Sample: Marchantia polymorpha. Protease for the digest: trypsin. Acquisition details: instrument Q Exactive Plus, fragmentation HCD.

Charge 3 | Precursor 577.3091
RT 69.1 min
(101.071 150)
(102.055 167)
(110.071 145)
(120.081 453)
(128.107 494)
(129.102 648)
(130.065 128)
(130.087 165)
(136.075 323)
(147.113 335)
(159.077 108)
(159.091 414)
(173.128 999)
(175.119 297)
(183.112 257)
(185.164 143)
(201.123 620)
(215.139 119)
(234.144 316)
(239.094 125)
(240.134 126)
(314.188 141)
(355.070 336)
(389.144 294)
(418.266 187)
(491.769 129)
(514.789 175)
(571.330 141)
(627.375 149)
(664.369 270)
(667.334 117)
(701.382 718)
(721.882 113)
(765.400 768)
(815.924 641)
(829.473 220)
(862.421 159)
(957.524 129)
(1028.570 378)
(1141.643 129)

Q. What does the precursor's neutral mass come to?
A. (m/z − 1.00728) × 3 = 1728.905 Da.

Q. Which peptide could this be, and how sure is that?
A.
* VTSDWLAQKPADALSK, firm, 99%

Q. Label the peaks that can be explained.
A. y1 = 147.113, y2 = 234.144, y4 = 418.266, y7 = 701.382, y8 = 829.473, y10 = 1028.570, y10++ = 514.789, y11++ = 571.330, y12++ = 664.369, y13++ = 721.882, y14++ = 765.400, y15++ = 815.924, b2 = 201.123, y1-H2O = 129.102, y1-NH3 = 130.087, b2-H2O = 183.112, a2 = 173.128, internal SDW = 389.144, immonium Q = 101.071, immonium W = 159.091

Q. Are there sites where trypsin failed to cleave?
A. There are none.

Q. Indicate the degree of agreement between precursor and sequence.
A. Taking 577.3088 as the calculated m/z, the error equals +0.5 ppm.

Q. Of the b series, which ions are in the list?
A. b2.